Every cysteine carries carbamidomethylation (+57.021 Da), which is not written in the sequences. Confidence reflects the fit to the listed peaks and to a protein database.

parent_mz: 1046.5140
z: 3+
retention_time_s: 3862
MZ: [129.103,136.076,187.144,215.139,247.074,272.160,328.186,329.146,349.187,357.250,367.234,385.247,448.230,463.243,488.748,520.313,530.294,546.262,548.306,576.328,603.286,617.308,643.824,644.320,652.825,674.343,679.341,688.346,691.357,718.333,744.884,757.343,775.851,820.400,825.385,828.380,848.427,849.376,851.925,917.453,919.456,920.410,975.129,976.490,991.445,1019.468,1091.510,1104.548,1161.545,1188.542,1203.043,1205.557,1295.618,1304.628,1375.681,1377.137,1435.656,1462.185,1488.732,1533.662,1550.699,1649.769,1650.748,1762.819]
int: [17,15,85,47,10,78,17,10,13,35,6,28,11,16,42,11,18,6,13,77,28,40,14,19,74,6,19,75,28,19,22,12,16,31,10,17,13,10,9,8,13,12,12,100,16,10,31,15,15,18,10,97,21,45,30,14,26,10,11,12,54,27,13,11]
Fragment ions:
m/z 463.243: y3 +RCK
m/z 576.328: y4 +L
m/z 691.357: y5 +D
m/z 820.400: y6 +E
m/z 919.456: y7 +V
m/z 488.748: y8++ +G
m/z 1091.510: y9 +D
m/z 546.262: y9++
m/z 1205.557: y10 +N
m/z 603.286: y10++
m/z 1435.656: y12 +MV
m/z 718.333: y12++
m/z 1550.699: y13 +D
m/z 775.851: y13++
m/z 1649.769: y14 +V
m/z 825.385: y14++
m/z 1762.819: y15 +L
m/z 1203.043: y21++
m/z 1295.618: y23++ +GK
m/z 1377.137: y24++ +Y
m/z 1462.185: y26++ +GL
m/z 975.129: y26+++
m/z 215.139: b2 +TL
m/z 272.160: b3 +G
m/z 385.247: b4 +L
m/z 548.306: b5 +Y
m/z 976.490: b9
m/z 1104.548: b10 +Q
m/z 617.308: b11++ +E
m/z 1304.628: b12 +A
m/z 652.825: b12++
m/z 1375.681: b13 +A
m/z 688.346: b13++
m/z 744.884: b14++ +L
m/z 851.925: b16++ +VD
m/z 917.453: b17++ +M
m/z 129.103: y1-H2O
m/z 1188.542: y10-NH3
m/z 1533.662: y13-NH3
m/z 367.234: b4-H2O
m/z 530.294: b5-H2O
m/z 643.824: b12-H2O++
m/z 644.320: b12-NH3++
m/z 679.341: b13-H2O++
m/z 187.144: a2
m/z 357.250: a4
m/z 520.313: a5
m/z 247.074: internal DM
m/z 328.186: internal LVD
m/z 329.146: internal QEA
m/z 349.187: internal YGK
m/z 136.076: immonium Y
Ranking:
- TLGLYGKDQQEAALVDMVNDGVEDLRCK (prob. 99%)
Theoretical neutral mass: 3136.5169 Da | Precursor mass error: +1.0 ppm | Explained intensity: 91% | Source protein: Glutathione S-transferase P (GSTP1, P09211) | Position in protein: 76-103 | Protein's organism: Homo sapiens

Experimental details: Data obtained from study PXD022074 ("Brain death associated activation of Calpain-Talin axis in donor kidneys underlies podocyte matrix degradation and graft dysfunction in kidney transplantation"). Source organism: Homo sapiens. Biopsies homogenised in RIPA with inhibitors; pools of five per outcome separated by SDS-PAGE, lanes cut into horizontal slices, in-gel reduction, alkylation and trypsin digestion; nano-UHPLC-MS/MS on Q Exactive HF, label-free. The sample: run type: fraction series; material: kidney cortex biopsy, pooled; fraction: gel slice 20. enzyme=trypsin. Mass spectrometer: Q Exactive HF.